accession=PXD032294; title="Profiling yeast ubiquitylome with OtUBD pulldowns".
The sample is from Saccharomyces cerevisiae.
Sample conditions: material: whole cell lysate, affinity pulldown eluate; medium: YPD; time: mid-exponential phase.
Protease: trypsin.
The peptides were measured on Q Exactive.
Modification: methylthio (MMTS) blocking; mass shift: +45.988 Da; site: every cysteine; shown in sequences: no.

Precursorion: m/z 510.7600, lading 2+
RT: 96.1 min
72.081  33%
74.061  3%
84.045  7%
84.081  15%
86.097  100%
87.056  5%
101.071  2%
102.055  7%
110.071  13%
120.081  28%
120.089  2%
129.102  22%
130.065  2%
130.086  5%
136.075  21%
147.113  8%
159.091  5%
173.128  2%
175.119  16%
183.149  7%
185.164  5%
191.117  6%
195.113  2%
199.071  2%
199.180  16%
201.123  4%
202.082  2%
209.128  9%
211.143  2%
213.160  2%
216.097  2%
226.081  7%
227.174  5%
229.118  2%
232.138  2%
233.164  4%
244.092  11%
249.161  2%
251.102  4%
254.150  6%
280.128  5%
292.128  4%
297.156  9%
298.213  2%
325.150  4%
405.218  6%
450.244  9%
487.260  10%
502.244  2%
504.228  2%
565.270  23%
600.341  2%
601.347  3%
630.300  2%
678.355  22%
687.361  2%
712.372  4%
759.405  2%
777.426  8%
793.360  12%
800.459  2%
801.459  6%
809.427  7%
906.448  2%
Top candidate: ENVLDQFR (prob. 0.99)
Modifications: none
Monoisotopic mass: 1019.5036 Da
Share of listed intensity explained: 55%
Bond coverage: 5 of 7
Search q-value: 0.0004
From protein: Protein SEY1 (SEY1, Q99287)
Organism: Saccharomyces cerevisiae
Order not shown by the fragments: E1-N2, Q6-F7
Peak assignments: {"175.119": "y1", "450.244": "y3", "565.270": "y4", "678.355": "y5", "777.426": "y6", "244.092": "b2", "759.405": "y6-H2O", "226.081": "b2-H2O", "325.150": "b3-H2O", "102.055": "a1", "216.097": "a2", "502.244": "p-NH3²⁺", "185.164": "VL-CO internal", "201.123": "LD-CO internal", "213.160": "VL internal", "229.118": "LD internal", "72.081": "V immonium", "84.045": "E-H2O immonium", "86.097": "L/I immonium", "87.056": "N immonium", "101.071": "Q immonium", "120.081": "F immonium"}